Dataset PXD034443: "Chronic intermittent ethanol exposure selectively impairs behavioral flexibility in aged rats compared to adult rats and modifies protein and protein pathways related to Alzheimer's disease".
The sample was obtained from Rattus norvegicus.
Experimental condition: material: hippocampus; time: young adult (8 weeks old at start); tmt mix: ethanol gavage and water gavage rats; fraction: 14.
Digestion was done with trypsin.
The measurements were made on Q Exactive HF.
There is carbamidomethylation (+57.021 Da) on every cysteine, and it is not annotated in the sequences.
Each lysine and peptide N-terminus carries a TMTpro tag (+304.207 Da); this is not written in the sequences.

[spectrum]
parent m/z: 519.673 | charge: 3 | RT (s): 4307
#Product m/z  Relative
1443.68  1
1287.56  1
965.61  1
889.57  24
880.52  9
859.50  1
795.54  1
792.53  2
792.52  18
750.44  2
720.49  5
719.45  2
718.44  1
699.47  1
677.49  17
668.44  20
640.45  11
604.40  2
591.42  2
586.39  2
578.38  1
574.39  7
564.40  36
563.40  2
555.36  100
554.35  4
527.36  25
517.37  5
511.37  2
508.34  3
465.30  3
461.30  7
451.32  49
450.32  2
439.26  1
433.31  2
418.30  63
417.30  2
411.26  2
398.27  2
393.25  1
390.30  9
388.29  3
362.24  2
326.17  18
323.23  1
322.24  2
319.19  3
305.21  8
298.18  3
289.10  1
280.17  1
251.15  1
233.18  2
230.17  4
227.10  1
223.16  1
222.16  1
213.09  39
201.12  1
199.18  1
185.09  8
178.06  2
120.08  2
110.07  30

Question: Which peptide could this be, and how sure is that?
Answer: LHIPDIIK
Match confidence: confident, 99%

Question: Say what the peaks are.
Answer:
imm(H)	110.07
int(PD-28)	185.09
int(PD)	213.09
int(HI-28)	223.16
int(HI)	251.15
cleaved tag	305.21
int(IPD)	326.17
a1	390.30
b1	418.30
y1-18	433.31
int(IPDI)	439.26
y1	451.32
a2	527.36
b2	555.36
y2	564.40
a3	640.45
b3	668.44
y3	677.49
y4	792.52
b5	880.52
y5	889.57

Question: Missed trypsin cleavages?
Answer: No, none.

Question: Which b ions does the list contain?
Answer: b1, b2, b3 and b5.

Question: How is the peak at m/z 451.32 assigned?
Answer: That's y1 at m/z 451.32, in other words the last residue (K), charge 1+.